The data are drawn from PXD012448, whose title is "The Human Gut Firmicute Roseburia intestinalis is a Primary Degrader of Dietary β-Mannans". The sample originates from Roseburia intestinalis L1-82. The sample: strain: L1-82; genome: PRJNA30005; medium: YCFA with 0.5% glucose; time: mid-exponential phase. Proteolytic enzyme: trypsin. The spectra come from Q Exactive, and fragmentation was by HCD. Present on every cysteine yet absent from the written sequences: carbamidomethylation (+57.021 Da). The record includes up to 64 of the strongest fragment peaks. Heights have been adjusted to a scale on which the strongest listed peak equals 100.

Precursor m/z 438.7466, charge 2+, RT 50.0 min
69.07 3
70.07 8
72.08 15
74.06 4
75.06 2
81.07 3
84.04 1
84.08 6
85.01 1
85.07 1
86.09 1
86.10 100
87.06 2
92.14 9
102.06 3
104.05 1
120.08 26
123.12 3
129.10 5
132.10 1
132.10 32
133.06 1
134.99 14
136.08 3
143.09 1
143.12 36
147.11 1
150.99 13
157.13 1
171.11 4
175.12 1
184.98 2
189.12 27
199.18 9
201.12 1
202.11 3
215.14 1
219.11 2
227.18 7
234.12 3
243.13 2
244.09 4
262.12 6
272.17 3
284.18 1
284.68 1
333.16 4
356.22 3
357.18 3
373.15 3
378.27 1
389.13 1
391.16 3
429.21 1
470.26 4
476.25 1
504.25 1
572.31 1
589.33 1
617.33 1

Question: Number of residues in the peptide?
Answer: The peptide has 8 residues.

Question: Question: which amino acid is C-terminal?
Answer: Leucine or isoleucine, symbol L/I.

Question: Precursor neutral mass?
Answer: The value is 875.479 Da, the product of (m/z − 1.00728) and 2.

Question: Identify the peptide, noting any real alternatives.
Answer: ILENFAGI
Match probability: 99%
Other candidates: none close

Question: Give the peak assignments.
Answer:
* 132.10 = y1
* 189.12 = y2
* 227.18 = b2
* 356.22 = b3
* 470.26 = b4
* 617.33 = b5
* 171.11 = y2-18
* 504.25 = y5-17
* 199.18 = a2
* 589.33 = a5
* 215.14 = int(LE-28)
* 219.11 = int(FA)
* 234.12 = int(NF-28)
* 243.13 = int(LE)
* 244.09 = int(EN)
* 262.12 = int(NF)
* 333.16 = int(NFA)
* 357.18 = int(LEN)
* 373.15 = int(ENF-18)
* 391.16 = int(ENF)
* 84.04 = E-18 immonium
* 86.10 = L/I immonium
* 87.06 = N immonium
* 102.06 = E immonium
* 120.08 = F immonium

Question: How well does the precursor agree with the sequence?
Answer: Calc. m/z 438.7449, error +3.9 ppm.

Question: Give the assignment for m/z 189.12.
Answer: m/z 189.12 = y2; the last 2 residues (GI), charge 1+.

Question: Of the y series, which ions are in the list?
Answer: y1 and y2.

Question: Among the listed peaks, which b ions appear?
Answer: b2, b3, b4 and b5.